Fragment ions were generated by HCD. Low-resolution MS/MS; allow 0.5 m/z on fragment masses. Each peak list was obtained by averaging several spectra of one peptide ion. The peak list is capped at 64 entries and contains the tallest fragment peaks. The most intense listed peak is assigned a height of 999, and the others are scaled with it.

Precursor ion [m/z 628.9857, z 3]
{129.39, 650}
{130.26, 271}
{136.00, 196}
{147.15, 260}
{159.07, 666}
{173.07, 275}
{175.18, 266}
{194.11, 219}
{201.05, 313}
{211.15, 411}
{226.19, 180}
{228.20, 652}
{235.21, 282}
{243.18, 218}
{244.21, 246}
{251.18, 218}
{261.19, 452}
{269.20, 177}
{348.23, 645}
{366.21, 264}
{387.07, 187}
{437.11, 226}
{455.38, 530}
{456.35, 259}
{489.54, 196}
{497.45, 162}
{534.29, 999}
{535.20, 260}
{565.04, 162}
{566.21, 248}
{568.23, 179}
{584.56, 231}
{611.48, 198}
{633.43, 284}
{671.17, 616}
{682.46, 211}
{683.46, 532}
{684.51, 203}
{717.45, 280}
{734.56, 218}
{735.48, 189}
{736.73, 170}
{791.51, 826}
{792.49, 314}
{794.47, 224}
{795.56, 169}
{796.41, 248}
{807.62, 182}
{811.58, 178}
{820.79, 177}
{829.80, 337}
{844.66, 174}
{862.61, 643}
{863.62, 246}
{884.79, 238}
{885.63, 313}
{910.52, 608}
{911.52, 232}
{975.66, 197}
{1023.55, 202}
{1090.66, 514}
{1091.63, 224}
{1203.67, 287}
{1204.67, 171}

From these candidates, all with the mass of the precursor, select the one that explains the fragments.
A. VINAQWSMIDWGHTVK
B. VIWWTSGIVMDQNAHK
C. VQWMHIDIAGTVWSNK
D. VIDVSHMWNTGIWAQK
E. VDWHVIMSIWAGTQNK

Choice C, VQWMHIDIAGTVWSNK. b and y ions matched: 2 for A, 2 for B, 20 for C, 1 for D and 4 for E.

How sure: 99%
Fragment matches: y1 = 147.15 | immonium W = 159.07 | b2-NH3 = 211.15 | b2 = 228.20 | y2-H2O = 243.18 | y2-NH3 = 244.21 | y2 = 261.19 | y3 = 348.23 | y4 = 534.29 | y4 isotope = 535.20 | y5 = 633.43 | y12++ = 671.17 | b5 = 682.46 | y6-NH3 = 717.45 | y6 = 734.56 | y7 = 791.51 | y7 isotope = 792.49 | y14++ = 829.80 | y8 = 862.61 | y8 isotope = 863.62 | b7 = 910.52 | b7 isotope = 911.52 | y9 = 975.66 | b8 = 1023.55 | y10 = 1090.66 | y10 isotope = 1091.63 | y11 = 1203.67 | y11 isotope = 1204.67